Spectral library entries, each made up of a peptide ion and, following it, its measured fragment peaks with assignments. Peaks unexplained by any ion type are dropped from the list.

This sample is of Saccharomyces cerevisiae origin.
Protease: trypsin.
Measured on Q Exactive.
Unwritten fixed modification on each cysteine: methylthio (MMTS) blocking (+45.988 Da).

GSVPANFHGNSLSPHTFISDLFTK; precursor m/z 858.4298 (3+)
226.117 89 b3-H2O
230.148 20 y2-H2O
248.159 100 y2
395.229 26 y3
508.313 37 y4
644.351 34 y11-H2O++
710.367 35 y6
823.441 23 y7
882.455 27 y16++
950.985 27 y17++
970.526 66 y8
1071.562 92 y9
1165.593 64 y21++
1208.627 24 y10
1305.667 31 y11
Confidence: near certain, 99%

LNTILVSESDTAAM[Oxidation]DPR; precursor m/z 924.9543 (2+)
175.117 4 y1
216.097 3 int. NT
228.133 14 b2
272.171 100 y2
311.170 20 b3-H2O
329.181 24 b3
424.255 15 b4-H2O
442.265 14 b4
537.336 4 b5-H2O
777.353 4 y7
979.409 11 y9
1131.487 7 y11-CH4SO
1195.489 32 y11
1230.560 6 y12-CH4SO
1294.544 14 y12
1343.630 7 y13-CH4SO
1407.635 14 y13
Confidence: near certain, 99%

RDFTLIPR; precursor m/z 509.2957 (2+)
74.060 7 immonium T
86.097 100 immonium L/I
112.087 12 immonium R-NH3
120.081 20 immonium F
157.108 6 y1-H2O
158.092 8 y1-NH3
175.119 34 y1
255.145 25 y2-NH3
272.139 10 b2
272.172 11 y2
500.783 28 parent-NH3++
633.333 13 b5
746.430 22 b6
861.479 8 y7
Confidence: near certain, 99%

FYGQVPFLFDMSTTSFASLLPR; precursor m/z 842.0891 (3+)
175.119 23 y1
186.087 16 int. GQ
201.123 19 int. SL
217.133 23 int. PF-CO
245.127 24 int. PF
255.142 13 y2-NH3
272.171 100 y2
283.142 58 a2
311.138 41 b2
349.149 21 int. YGQ
358.211 19 int. PFL
385.255 45 y3
496.216 22 b4
567.289 15 a5
585.367 96 y5
595.294 16 b5
656.407 100 y6
803.479 70 y7
890.503 94 y8
991.551 57 y9
1092.605 41 y10
1179.638 23 y11
1345.635 16 b11
1425.724 21 y13
Confidence: near certain, 99%